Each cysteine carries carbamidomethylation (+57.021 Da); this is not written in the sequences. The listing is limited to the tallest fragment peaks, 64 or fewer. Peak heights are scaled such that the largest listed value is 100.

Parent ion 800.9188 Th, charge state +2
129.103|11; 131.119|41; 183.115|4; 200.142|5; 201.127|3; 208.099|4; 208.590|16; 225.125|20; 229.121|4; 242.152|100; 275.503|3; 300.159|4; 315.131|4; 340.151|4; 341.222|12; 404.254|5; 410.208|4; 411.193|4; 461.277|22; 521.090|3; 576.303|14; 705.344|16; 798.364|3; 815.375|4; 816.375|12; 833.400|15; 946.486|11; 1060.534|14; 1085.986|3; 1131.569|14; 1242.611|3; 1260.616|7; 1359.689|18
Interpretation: unknown
Neutral mass: 1599.823 Da

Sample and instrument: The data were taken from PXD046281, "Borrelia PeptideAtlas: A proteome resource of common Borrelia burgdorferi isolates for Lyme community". The sample under study is from Borreliella burgdorferi. Conditions of this sample: strain: B31; time: stationary phase; method: Q Exactive.